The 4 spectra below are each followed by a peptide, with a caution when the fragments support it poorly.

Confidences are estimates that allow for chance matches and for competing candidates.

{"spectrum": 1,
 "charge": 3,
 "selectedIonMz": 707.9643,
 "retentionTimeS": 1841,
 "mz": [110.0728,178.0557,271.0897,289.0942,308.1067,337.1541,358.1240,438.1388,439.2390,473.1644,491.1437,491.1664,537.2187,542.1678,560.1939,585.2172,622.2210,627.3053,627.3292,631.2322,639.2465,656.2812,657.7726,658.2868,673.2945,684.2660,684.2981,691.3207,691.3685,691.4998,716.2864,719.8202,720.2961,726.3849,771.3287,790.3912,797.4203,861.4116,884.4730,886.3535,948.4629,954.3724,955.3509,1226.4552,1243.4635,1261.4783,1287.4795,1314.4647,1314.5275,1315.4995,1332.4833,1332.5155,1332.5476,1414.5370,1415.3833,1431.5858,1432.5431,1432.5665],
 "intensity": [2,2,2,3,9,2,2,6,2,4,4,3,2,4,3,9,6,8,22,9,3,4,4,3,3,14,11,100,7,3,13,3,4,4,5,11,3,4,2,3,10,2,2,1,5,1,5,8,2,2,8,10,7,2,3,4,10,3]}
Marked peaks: y6+ = 691.3207 | y7+ = 790.3912 | y8+ = 861.4116 | y9+ = 948.4629 | y13++ = 719.8202 | b2+ = 308.1067 | b4+ = 585.2172 | b5+ = 684.2981 | b6+ = 771.3287 | b7+ = 886.3535 | b10+ = 1261.4783 | b11+ = 1332.4833 | b12+ = 1431.5858 | y6-CH4SO+ = 627.3292 | y6-H2O++ = 337.1541 | b10-H2O+ = 1243.4635 | b11-H2O+ = 1314.4647 | b11-NH3+ = 1315.4995 | b12-NH3+ = 1414.5370 | int. C[Carbamidomethyl]YNV = 537.2187
Leading candidate: FC[Carbamidomethyl]YNVSDC[Carbamidomethyl]QSAVPGTM[Oxidation]NR
Reliability: fairly high
Lower-ranked matches: none in contention
Error: -0.2 ppm
Stretches of unproven order: F1-C2, Y3-N4, C8-Q9, P13-R18

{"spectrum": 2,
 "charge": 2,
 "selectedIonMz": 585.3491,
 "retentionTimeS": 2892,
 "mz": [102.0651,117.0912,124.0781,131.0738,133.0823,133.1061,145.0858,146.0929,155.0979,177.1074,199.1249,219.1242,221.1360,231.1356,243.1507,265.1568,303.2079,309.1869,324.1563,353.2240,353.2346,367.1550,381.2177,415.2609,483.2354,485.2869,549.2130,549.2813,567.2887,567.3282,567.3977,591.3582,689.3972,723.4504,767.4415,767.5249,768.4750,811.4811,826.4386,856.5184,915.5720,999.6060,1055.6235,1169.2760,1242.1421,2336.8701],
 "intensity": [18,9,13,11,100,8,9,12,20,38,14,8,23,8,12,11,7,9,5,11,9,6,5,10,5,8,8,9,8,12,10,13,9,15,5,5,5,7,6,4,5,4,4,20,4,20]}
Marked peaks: no ion series assigned
Leading candidate: no peptide assigned

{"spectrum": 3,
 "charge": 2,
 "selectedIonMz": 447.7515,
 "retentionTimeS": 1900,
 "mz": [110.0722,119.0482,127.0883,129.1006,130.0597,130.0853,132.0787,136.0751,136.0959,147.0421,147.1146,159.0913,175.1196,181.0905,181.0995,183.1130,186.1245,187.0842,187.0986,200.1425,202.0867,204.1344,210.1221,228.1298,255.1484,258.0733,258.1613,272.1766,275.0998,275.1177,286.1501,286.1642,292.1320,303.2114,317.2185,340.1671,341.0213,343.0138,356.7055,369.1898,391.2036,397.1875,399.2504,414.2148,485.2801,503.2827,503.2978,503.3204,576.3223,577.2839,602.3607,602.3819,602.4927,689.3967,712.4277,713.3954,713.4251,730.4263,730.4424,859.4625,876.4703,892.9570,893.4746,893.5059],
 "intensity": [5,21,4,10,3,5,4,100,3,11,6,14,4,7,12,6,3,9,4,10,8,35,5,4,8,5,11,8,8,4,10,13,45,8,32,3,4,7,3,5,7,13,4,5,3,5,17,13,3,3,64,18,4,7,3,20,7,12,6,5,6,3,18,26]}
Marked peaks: no ion series assigned
Leading candidate: no reliable match

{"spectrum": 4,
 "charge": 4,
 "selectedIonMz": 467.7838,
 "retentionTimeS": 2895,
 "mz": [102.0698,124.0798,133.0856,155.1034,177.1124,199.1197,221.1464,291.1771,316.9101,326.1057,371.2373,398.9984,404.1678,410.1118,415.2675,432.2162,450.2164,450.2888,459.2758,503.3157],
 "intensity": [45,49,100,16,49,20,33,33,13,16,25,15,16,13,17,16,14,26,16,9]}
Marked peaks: no ion series assigned
Leading candidate: no confident match

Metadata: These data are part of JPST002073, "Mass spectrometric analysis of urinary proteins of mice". Species: Mus musculus. Cleavage enzyme: trypsin. The instrument was TripleTOF 5600.